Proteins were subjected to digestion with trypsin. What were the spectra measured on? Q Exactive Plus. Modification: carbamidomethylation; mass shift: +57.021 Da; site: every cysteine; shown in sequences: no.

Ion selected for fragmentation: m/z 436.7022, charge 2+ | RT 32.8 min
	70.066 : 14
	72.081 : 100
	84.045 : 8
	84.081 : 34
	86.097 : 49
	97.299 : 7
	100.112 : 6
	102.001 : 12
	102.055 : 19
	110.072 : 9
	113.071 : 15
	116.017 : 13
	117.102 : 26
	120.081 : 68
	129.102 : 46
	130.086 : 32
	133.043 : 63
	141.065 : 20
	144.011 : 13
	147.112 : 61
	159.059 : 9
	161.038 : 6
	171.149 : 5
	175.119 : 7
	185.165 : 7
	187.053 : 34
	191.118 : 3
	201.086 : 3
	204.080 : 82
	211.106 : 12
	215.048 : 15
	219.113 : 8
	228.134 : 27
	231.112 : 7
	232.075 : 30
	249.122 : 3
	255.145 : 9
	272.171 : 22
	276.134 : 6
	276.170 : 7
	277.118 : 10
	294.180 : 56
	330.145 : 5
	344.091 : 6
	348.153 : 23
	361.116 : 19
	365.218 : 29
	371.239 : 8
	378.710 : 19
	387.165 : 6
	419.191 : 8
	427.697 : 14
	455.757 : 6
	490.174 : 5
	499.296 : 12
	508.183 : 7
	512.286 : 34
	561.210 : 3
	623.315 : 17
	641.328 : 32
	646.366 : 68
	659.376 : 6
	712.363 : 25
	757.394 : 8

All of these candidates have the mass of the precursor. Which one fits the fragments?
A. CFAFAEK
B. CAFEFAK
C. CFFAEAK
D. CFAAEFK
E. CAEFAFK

The answer is E. The b and y ions that match come to 2 for A, 6 for B, 2 for C, 3 for D and 9 for E.

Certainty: very strong, 99%
Assignments:
* 204.080 = a2
* 120.081 = imm F
* 133.043 = a1
* 147.112 = y1
* 294.180 = y2
* 129.102 = y1-H2O
* 512.286 = y4
* 84.081 = imm K-NH3
* 641.328 = y5
* 130.086 = y1-NH3
* 232.075 = b2
* 365.218 = y3
* 712.363 = y6
* 348.153 = internal AEF
* 102.055 = imm E
* 361.116 = b3
* 623.315 = y5-H2O
* 427.697 = p-H2O(2+)
* 277.118 = internal EF
* 84.045 = imm E-H2O
* 219.113 = internal FA
* 419.191 = internal AEFA
* 276.170 = y2-H2O
* 508.183 = b4
* 490.174 = b4-H2O
* 330.145 = internal AEF-H2O
* 191.118 = internal FA-CO
* 201.086 = internal AE
* 249.122 = internal EF-CO
* 561.210 = b5-H2O